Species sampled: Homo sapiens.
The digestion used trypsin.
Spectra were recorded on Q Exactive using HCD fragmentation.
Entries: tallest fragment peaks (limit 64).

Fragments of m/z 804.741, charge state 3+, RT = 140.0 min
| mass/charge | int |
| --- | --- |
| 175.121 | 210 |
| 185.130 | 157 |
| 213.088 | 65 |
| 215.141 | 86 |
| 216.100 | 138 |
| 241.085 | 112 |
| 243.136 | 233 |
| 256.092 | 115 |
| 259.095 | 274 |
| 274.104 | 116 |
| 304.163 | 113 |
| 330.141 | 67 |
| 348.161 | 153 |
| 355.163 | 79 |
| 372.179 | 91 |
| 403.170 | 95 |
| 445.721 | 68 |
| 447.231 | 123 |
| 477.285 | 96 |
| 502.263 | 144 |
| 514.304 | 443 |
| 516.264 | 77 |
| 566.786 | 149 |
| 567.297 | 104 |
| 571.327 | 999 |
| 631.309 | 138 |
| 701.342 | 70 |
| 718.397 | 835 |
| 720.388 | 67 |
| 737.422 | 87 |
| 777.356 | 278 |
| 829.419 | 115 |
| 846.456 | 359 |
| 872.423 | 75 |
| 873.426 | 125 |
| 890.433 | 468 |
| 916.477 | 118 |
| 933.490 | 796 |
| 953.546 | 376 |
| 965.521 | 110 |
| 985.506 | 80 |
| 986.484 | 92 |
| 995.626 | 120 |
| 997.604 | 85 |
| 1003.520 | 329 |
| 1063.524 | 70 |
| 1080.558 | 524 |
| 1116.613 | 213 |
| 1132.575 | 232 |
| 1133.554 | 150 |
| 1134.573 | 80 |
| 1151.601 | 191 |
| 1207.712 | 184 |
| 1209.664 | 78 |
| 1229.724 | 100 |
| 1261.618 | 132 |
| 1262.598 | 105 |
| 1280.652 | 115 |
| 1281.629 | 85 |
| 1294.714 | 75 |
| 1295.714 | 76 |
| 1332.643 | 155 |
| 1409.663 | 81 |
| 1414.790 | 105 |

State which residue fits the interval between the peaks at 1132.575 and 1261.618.
A residue mass of 129.043, that of glutamate (E), matches the observed gap of 129.043.

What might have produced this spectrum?
SPYVSNELLEEAFSQFGPIER - 98%

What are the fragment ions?
571.327 is y5; 718.397 is y6; 933.490 is y8; 1080.558 is y9; 890.433 is b8; 514.304 is y4; 846.456 is y7; 1003.520 is b9; 777.356 is b7; 259.095 is internal-EE; 243.136 is internal-EL; 1132.575 is b10; 175.121 is y1; 1151.601 is y10; 1332.643 is b12; 348.161 is b3; 216.100 is internal-SQ; 1261.618 is b11; 447.231 is b4; 916.477 is y8-17; 829.419 is y7-17; 1280.652 is y11; 304.163 is y2; 241.085 is internal-EE-18; 567.297 is y10-18^2; 986.484 is b9-17; 372.179 is internal-LEE; 215.141 is internal-EL-28; 1409.663 is y12; 1134.573 is y10-17; 985.506 is b9-18; 872.423 is b8-18; 1063.524 is y9-17